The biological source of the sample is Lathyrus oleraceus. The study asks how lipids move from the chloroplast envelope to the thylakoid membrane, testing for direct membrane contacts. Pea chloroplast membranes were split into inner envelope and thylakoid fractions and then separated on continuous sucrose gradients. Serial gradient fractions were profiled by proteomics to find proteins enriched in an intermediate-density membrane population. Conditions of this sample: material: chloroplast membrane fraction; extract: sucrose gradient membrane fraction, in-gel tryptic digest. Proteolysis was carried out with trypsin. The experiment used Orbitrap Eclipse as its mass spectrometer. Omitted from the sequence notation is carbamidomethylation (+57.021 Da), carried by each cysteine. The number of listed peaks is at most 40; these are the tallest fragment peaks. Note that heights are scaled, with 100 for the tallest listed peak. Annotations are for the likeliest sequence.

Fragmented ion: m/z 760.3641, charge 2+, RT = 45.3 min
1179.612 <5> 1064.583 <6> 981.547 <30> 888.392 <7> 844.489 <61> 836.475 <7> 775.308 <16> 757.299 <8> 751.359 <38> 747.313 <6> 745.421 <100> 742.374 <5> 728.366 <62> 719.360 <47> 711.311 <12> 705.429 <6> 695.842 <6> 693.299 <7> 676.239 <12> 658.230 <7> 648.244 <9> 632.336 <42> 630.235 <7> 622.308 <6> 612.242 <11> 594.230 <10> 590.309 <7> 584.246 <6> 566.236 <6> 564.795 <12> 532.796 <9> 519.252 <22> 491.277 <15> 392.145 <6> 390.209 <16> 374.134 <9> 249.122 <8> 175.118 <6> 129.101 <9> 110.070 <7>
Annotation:
175.118 → y1
390.209 → y3
519.252 → y4
632.336 → y5
745.421 → y6
844.489 → y7
981.547 → y8
491.277 → y8^2
564.795 → y9^2
622.308 → y10^2
695.842 → y11^2
392.145 → b3
676.239 → b5
775.308 → b6
888.392 → b7
1064.583 → y9-CH4SO
532.796 → y9-CH4SO^2
1179.612 → y10-CH4SO
590.309 → y10-CH4SO^2
374.134 → b3-H2O
612.242 → b5-CH4SO
658.230 → b5-H2O
711.311 → b6-CH4SO
757.299 → b6-H2O
249.122 → a2
648.244 → a5
747.313 → a6
728.366 → parent-CH4SO^2
751.359 → parent-H2O^2
110.070 → H immonium
Peptide call: EFDM[Oxidation]HVIIETNR (0.99)
Calculated mass: 1518.7137 Da; Mass error: -0.0 ppm; Explained intensity: 83%; Bonds covered: 10 of 11; Protein: magnesium-protoporphyrin IX monomethyl ester (oxidative) cyclase (KIW84_032779, A0A9D4XUV2); Species: Pisum sativum; Precursor neutral mass: 1518.714 Da; Order not shown by the fragments: T10-N11